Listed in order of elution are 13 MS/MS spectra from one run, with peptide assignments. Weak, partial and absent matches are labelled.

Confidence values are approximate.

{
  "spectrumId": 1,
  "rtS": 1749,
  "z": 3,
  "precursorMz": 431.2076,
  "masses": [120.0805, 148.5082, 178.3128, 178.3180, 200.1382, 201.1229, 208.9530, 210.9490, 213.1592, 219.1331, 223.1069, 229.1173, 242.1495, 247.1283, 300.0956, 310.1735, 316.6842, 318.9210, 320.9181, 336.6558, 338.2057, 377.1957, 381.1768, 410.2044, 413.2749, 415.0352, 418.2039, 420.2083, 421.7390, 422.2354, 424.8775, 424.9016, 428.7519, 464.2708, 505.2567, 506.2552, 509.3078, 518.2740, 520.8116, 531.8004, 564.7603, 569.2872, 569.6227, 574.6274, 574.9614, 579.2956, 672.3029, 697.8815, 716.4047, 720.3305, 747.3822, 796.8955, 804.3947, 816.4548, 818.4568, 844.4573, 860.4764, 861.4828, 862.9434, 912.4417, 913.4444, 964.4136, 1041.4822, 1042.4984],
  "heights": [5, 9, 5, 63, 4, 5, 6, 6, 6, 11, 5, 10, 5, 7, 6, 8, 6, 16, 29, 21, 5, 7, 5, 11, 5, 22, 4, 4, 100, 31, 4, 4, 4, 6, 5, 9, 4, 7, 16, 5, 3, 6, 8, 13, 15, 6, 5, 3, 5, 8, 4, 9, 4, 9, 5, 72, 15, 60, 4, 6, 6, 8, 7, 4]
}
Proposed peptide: FSEHPAYDAVR - doubtful, 30%
Precursor neutral mass: 1290.601 Da
Labelled peaks: 964.4136: c8 | 1041.4822: z9 | 913.4444: z8+H | 912.4417: z8 | 120.0805: imm(F) | 381.1768: c3 | 1042.4984: z9+H | 564.7603: z10 2+

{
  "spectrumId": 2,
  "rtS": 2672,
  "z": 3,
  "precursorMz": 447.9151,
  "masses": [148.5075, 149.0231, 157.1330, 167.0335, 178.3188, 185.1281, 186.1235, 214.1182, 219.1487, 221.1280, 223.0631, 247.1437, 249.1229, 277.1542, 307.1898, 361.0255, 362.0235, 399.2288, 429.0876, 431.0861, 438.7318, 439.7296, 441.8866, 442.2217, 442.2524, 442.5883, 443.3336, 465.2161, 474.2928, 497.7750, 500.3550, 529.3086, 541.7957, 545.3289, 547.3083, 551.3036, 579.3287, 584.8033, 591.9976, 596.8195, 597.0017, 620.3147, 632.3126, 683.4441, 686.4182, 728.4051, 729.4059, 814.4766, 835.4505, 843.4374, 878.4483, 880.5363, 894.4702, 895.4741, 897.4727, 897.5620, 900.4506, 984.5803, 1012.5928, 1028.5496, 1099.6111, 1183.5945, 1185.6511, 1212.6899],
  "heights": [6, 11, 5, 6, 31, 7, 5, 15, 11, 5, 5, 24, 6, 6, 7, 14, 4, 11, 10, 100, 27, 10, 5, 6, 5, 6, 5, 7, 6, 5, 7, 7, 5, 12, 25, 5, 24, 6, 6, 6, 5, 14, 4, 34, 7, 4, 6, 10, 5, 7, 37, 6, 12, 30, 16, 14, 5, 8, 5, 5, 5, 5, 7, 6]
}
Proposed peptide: TFVVHQAIVDGR - doubtful, 30%
Precursor neutral mass: 1340.723 Da
Labelled peaks: 878.4483: y8-NH3 | 895.4741: y8 | 547.3083: y10 2+ | 439.7296: y8-NH3 2+ | 249.1229: b2 | 729.4059: c6 | 497.7750: y9 2+ | 221.1280: a2 | 1012.5928: c9

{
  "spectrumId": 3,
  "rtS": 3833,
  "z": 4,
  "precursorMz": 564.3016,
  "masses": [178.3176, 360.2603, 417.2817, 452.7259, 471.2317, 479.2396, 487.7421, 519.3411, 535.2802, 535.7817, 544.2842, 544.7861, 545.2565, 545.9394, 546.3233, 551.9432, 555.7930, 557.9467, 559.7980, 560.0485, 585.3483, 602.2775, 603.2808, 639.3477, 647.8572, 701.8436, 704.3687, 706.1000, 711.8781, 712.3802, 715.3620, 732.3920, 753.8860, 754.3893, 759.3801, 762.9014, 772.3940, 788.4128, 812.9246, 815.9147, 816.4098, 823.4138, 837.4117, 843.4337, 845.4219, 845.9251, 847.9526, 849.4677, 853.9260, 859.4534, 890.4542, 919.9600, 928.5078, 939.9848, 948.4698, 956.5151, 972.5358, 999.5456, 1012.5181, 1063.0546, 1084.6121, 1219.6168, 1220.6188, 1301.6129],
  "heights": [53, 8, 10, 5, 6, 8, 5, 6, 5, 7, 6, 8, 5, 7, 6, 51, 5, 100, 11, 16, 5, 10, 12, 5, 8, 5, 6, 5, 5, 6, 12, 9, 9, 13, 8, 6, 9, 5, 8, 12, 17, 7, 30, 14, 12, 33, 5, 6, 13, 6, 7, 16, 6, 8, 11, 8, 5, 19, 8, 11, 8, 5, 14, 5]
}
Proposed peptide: no reliable match
Precursor neutral mass: 2253.177 Da

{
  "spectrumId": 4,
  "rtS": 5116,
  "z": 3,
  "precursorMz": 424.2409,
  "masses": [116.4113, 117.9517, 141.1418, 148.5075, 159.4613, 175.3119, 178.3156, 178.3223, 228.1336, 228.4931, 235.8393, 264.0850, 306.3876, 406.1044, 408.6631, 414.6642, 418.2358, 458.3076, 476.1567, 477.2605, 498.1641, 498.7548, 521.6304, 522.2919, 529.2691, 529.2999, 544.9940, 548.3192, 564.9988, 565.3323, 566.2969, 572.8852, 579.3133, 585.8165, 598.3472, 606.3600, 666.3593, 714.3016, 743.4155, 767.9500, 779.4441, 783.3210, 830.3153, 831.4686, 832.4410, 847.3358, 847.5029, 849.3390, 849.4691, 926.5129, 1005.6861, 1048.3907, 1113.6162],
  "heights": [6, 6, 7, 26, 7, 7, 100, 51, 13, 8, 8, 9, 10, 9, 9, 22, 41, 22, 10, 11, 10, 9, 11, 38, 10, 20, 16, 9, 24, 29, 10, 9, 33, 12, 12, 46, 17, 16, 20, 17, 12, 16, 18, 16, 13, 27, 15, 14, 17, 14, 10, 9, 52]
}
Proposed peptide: INTFLHAWLR - confident, 98%
Chemical formula: C61H91N17O13; Precursor neutral mass: 1269.701 Da
Labelled peaks: 1113.6162: c9 | 606.3600: c5 | 418.2358: precursor-H2O 3+ | 522.2919: y8 2+ | 579.3133: y9 2+ | 529.2999: z4 | 743.4155: c6 | 666.3593: z5 | 926.5129: z7 | 228.1336: b2 | 779.4441: z6

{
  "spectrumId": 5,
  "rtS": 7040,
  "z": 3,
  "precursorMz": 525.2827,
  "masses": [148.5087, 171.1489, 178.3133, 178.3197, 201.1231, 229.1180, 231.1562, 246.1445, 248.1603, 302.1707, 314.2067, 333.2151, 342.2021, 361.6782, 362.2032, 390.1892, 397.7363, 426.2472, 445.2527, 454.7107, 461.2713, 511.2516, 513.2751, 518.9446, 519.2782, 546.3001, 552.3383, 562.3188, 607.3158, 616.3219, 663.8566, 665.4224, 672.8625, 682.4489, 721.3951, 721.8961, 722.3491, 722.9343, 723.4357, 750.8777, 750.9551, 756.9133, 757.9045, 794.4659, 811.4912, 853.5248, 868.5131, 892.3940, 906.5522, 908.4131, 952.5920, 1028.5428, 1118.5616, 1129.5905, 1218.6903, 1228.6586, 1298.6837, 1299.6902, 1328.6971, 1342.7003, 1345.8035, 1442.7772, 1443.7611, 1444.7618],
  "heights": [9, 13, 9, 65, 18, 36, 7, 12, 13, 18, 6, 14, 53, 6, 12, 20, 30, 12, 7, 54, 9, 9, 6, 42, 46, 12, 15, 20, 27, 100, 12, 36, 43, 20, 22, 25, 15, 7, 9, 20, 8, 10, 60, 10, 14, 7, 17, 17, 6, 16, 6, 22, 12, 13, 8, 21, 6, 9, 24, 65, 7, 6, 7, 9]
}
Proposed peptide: DLLPLIEGC[+57.0215]TVNTK isolated at M+1 - fairly confident, 90%
Chemical formula: C68H117N17O23S; Precursor neutral mass: 1572.826 Da (M+1 peak)
Labelled peaks: 616.3219: y11 2+ | 1342.7003: c12 | 454.7107: y8 2+ | 342.2021: b3 | 519.2782: precursor-H2O 3+ 13C | 672.8625: y12 2+ | 518.9446: precursor-H2O 3+ | 665.4224: b6 | 229.1180: b2 | 607.3158: y11-H2O 2+ | 721.8961: z13 2+ 13C | 1328.6971: z12 | 721.3951: z13 2+ | 1028.5428: c9 | 1228.6586: c11 | 562.3188: y5 | 682.4489: c6 | 390.1892: y7 2+ | 201.1231: a2 | 892.3940: z8 | 868.5131: c8 | 908.4131: y8 | 552.3383: b5 | 722.3491: y6 | 811.4912: c7 | 248.1603: y2 | 1129.5905: c10 | 663.8566: y12-H2O 2+ | 1118.5616: z10 | 546.3001: z5 | 246.1445: c2 | 362.2032: y3 | 794.4659: b7 | 1444.7618: c13 13C | 461.2713: y4 | 511.2516: y9 2+ | 1443.7611: c13 | 445.2527: z4 | 314.2067: a3 | 361.6782: y6 2+

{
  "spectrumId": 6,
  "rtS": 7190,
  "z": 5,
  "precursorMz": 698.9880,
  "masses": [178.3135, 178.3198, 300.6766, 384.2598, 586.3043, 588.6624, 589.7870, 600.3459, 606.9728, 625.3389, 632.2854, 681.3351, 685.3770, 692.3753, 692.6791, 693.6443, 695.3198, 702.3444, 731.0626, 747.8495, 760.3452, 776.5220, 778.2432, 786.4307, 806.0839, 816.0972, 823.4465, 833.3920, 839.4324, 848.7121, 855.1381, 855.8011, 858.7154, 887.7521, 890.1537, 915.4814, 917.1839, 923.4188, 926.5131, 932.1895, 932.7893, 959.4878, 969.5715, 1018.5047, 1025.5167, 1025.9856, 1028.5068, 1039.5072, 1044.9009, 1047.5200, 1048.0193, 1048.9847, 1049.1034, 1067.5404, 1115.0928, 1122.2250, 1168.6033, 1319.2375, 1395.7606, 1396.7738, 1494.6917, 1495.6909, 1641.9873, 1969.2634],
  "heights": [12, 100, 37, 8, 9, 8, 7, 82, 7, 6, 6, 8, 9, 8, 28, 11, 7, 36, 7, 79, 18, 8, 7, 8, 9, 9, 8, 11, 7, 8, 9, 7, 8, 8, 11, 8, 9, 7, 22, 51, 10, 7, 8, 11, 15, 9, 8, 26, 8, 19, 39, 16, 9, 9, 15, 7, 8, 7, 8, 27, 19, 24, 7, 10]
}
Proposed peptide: unassigned
Precursor neutral mass: 3489.904 Da

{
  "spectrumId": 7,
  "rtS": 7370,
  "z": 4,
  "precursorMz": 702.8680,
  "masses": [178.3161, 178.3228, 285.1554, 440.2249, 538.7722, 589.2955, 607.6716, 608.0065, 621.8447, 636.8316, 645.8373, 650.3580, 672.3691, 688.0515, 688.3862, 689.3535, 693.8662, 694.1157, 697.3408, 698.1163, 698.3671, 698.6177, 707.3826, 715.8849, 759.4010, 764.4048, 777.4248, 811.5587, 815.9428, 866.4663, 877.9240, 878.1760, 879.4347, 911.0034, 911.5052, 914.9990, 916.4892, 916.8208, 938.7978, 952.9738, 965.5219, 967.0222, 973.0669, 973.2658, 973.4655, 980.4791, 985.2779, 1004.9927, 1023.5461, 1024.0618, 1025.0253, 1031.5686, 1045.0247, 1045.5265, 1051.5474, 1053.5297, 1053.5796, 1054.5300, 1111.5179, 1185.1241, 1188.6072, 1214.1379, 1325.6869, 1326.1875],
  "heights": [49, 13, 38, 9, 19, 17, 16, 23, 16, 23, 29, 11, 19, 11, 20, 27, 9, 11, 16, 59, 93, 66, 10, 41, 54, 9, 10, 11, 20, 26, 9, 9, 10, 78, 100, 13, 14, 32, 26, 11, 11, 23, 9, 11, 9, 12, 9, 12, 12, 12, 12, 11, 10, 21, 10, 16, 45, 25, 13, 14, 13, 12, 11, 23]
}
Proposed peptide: unassigned
Precursor neutral mass: 2807.443 Da

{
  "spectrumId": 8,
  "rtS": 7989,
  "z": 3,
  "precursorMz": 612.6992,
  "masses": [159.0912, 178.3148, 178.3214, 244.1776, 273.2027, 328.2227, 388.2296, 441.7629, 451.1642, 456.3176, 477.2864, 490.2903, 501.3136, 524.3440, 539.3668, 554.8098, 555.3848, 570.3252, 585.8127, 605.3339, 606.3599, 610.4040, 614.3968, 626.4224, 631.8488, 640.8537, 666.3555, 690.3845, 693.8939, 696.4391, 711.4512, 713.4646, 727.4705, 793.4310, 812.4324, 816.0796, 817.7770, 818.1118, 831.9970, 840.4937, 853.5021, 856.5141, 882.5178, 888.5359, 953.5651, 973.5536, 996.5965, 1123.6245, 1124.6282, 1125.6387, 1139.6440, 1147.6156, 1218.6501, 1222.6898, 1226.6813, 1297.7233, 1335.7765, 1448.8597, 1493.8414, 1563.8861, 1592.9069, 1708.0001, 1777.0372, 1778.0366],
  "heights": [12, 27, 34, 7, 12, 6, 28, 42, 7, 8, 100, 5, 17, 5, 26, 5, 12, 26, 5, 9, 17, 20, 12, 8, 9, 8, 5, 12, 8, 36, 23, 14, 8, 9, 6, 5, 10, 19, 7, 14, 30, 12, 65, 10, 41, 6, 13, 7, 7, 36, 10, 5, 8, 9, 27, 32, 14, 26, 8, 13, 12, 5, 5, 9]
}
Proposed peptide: no confident match
Precursor neutral mass: 1835.076 Da
Part of the spectrum fits: RVDLLVWPETAVPVLK (3+, m/z 612.36): 456.3176: y4 | 555.3848: y5 | 626.4224: y6 | 696.4391: b6 | 727.4705: y7 | 856.5141: y8 | 882.5178: b7 | 953.5651: y9 | 1139.6440: y10

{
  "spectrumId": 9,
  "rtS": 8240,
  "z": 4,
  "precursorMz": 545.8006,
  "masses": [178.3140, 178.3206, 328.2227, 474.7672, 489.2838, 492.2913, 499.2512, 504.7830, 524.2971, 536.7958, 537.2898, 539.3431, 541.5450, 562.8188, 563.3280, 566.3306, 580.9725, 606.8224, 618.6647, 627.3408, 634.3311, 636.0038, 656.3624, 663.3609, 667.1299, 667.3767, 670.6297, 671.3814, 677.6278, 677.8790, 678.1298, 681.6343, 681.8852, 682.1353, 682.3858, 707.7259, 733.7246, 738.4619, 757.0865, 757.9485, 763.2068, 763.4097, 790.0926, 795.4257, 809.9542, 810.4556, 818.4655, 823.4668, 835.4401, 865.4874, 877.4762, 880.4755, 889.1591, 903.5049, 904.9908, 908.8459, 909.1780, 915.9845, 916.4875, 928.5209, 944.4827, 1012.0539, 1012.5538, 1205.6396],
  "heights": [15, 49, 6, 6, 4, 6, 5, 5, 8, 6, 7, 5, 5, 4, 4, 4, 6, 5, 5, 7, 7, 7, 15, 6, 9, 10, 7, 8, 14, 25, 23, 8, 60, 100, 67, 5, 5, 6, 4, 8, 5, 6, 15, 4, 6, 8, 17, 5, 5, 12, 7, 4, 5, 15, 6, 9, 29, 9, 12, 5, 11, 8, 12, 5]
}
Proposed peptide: NVLLGWLDEFKIEHPTIR - doubtful, 15%; alternatively NVLLGWLDEFKLEHPTIR - doubtful, 15%
Leucine and isoleucine cannot be told apart here.
Precursor neutral mass: 2179.173 Da
Labelled peaks, assuming the first: 656.3624: y16 3+ | 1012.5538: c17 2+ 13C | 865.4874: y7 | 1012.0539: c17 2+ | 627.3408: z10 2+ | 580.9725: y14 3+ | 904.9908: c15 2+ | 618.6647: y15 3+ | 541.5450: precursor-NH3 4+ | 928.5209: c8 | 562.8188: z9 2+ | 489.2838: z8 2+

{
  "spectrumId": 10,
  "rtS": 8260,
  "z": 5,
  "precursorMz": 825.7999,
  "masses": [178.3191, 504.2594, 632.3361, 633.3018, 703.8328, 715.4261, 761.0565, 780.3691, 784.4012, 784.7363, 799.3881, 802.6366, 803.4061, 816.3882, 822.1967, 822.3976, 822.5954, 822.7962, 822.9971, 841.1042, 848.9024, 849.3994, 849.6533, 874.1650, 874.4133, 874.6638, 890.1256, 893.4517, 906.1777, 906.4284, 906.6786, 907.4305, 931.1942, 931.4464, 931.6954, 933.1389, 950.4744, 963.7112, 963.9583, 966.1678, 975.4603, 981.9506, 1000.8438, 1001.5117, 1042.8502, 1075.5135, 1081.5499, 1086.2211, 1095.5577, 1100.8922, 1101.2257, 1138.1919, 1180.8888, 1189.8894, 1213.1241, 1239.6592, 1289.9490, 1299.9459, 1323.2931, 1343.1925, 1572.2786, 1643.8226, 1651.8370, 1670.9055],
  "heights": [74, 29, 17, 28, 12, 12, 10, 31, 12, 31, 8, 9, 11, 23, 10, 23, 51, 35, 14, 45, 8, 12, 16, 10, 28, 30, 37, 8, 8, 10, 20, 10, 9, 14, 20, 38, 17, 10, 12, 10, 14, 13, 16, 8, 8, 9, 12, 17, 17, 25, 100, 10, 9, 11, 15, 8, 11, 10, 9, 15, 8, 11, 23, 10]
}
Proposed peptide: unassigned
Precursor neutral mass: 4123.963 Da
Part of the spectrum fits: LGDNTC[+57.0215]AVAVHNHGPAIPQTLLAGLFEPMTR (4+, m/z 825.92): 504.2594: y4 | 633.3018: y5 | 780.3691: y6 | 893.4517: y7 | 950.4744: y8

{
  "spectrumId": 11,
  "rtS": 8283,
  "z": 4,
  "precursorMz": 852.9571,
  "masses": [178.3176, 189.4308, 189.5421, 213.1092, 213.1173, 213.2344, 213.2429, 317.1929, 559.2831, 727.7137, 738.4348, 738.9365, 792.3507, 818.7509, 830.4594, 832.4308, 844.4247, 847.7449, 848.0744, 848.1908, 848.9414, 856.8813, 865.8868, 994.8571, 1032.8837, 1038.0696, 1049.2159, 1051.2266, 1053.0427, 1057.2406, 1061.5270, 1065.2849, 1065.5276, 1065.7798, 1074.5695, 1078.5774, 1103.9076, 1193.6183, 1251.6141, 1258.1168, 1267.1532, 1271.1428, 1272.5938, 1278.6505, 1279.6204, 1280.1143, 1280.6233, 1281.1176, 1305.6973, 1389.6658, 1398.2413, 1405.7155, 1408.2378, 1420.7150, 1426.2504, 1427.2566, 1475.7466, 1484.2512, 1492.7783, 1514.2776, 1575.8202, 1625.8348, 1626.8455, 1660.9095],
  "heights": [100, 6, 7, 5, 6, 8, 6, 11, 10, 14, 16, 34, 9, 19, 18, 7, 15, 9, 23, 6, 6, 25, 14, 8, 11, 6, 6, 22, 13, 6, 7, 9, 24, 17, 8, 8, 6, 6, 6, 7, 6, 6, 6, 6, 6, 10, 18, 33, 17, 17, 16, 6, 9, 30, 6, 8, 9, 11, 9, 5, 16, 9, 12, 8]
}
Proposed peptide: no reliable match
Precursor neutral mass: 3407.799 Da

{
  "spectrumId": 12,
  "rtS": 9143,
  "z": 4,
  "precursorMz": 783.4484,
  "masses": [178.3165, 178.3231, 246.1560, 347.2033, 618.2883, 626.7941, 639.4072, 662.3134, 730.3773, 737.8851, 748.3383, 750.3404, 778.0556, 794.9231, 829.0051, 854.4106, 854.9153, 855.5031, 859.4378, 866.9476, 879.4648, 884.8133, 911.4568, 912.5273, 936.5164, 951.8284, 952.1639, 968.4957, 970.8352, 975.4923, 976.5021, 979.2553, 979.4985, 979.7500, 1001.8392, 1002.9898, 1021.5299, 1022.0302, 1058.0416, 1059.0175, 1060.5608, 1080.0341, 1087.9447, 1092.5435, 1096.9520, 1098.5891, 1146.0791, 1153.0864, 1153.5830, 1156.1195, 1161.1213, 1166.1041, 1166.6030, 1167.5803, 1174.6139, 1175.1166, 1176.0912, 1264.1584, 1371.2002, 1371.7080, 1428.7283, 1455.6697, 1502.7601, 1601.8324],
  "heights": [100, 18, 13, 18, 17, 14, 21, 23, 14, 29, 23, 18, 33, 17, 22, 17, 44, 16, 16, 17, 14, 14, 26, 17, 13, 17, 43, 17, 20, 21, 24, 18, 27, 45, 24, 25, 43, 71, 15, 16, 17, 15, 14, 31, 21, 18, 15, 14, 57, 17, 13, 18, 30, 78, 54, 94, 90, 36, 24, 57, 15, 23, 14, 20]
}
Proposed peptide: no peptide assigned
Precursor neutral mass: 3129.764 Da
Part of the spectrum fits: NADFAVDYGVSLADGPLQGLTAR (3+, m/z 784.07): 246.1560: y2 | 347.2033: y3 | 618.2883: b6 | 855.5031: y8 | 912.5273: y9 | 1098.5891: y11

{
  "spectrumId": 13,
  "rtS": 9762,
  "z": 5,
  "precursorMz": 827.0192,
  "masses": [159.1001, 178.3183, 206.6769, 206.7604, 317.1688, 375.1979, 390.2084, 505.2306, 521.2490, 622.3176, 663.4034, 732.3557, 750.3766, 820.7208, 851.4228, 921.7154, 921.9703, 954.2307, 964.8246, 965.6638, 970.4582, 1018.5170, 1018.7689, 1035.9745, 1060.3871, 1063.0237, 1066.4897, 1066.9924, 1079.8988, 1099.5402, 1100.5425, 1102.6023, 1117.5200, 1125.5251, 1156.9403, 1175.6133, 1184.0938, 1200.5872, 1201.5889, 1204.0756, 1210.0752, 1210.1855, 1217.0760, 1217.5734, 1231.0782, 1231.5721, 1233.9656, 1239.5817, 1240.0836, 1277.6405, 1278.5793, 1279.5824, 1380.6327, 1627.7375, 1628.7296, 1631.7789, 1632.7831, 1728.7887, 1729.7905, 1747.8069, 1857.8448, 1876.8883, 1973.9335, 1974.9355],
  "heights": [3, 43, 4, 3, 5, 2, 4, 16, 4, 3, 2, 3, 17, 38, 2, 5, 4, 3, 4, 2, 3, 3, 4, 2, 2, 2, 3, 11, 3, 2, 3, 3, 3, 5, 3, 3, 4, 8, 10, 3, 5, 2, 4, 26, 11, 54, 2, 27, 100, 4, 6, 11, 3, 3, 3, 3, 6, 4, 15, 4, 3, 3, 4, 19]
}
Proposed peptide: not identified
Precursor neutral mass: 4130.060 Da

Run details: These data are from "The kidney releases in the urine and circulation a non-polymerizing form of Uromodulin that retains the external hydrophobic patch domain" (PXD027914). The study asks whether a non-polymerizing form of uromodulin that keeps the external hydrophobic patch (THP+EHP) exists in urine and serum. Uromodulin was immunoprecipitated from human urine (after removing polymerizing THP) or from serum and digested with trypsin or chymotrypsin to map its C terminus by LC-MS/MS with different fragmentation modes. Sample conditions: organism: Homo sapiens; method: Orbitrap Fusion Lumos, trypsin digest, EThcD. The protease used was trypsin. Ion dissociation was performed by EThcD.